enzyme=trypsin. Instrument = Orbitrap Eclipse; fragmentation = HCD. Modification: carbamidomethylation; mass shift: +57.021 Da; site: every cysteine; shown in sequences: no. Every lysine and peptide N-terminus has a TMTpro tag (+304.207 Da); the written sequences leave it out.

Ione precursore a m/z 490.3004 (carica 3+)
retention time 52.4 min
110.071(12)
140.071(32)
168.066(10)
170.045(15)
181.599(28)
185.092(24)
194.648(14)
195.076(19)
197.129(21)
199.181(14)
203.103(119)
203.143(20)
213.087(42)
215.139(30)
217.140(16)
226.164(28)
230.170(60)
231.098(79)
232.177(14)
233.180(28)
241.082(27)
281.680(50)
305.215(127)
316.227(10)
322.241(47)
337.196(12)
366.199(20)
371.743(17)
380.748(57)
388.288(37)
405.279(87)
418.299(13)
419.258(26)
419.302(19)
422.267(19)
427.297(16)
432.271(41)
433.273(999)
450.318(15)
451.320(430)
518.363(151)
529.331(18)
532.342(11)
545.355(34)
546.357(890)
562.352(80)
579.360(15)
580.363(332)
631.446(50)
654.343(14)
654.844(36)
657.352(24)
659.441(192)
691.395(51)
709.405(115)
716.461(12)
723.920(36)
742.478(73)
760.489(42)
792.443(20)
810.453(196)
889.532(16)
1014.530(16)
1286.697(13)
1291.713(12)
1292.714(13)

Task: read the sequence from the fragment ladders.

Precursor: m/z 490.3004; charge: 3+; neutral mass: 1467.879 Da.

y ions in order from the C-terminus, measured from water plus a proton (19.018):
y1 451.320: +432.302 = K(+304.21)
y2 580.363: +129.043 = E
y3 709.405: +129.042 = E
y4 810.453: +101.048 = T
Difference between MH+ and the last y ion: 658.43 = an unresolved gap

b ladder (N-terminus first), start = proton (1.007):
b1 433.273: +432.266 = Q with the terminal +304.21
b2 546.357: +113.084 = L/I
b3 659.441: +113.084 = L/I
b4 760.489: +101.048 = T
b5 889.532: +129.043 = E
Beyond the last b ion, up to the whole peptide (MH+, less water): 561.34 = a mass that would fit E + K(+304.21)

The peptide comes out as QLITEEK, calculated mass 1467.879 Da. The steps do not tell L from I, so the letters chosen there are not shown by the ladders.

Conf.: very high
Fragment matches:
internal IT-H2O 197.13
internal TE-CO 203.10
internal TE-H2O 213.09
internal IT 215.14
y1++ 226.16
internal TE 231.10
y2-H2O++ 281.68
tag ion 305.22
a1+ 405.28
b1+ 433.27
y1+ 451.32
a2+ 518.36
b2-NH3+ 529.33
b2+ 546.36
y2-H2O+ 562.35
y2+ 580.36
a3+ 631.45
b3+ 659.44
y3-H2O+ 691.40
y3+ 709.41
b4-H2O+ 742.48
b4+ 760.49
y4-H2O+ 792.44
y4+ 810.45
b5+ 889.53